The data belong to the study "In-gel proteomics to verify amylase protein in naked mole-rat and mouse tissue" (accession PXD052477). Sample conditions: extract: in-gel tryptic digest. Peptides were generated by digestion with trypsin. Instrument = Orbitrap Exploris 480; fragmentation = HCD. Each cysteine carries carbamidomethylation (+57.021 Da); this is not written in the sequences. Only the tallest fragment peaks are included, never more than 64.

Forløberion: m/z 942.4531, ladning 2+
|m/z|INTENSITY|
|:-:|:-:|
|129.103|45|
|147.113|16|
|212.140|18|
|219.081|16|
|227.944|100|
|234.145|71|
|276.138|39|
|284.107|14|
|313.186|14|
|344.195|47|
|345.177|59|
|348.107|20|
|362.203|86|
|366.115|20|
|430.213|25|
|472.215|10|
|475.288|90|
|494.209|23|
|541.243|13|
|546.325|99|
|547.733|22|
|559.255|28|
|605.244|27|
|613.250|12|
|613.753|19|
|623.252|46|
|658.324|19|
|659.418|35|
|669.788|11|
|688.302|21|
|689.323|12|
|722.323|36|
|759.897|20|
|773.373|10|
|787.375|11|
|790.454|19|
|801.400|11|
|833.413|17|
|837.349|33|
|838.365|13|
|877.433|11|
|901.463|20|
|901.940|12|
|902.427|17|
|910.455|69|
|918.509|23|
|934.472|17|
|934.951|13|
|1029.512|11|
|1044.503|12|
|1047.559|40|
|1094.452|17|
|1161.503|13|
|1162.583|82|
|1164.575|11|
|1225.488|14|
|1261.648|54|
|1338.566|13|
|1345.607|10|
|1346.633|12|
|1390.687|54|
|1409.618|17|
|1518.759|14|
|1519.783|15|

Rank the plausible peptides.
{"MSM(ox)KEVDEQMLAIQSK": "99%"}

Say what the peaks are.
129.10 y1-H2O
147.11 y1
219.08 b2
234.15 y2
276.14 int M(ox)K
313.19 int AIQ
344.20 y3-H2O
345.18 y3-NH3
348.11 b3-H2O
362.20 y3
366.12 b3
430.21 b4-CH4SO
475.29 y4
494.21 b4
546.33 y5
547.73 b9++
559.26 b5-CH4SO
605.24 b5-H2O
613.25 b10++
623.25 b5
658.32 b6-CH4SO
659.42 y6
669.79 b11++
722.32 b6
759.90 y13++
790.45 y7
833.41 y14++
837.35 b7
910.46 parent-CH4SO++
918.51 y8
1047.56 y9
1094.45 b9
1162.58 y10
1225.49 b10
1261.65 y11
1338.57 b11
1345.61 b12-CH4SO
1390.69 y12
1409.62 b12
1518.76 y13

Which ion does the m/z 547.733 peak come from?
It is b9++ at m/z 547.733: the first 9 residues (MSMKEVDEQ), charge 2+.

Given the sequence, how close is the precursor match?
With a calculated m/z of 942.4492, the error comes to +4.1 ppm.

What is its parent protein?
Tubulin beta-3 chain (Tubb3, Q9ERD7, Mus musculus), residues 321 to 336.

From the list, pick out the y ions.
y1, y2, y3, y4, y5, y6, y7, y8, y9, y10, y11, y12, y13 and y14.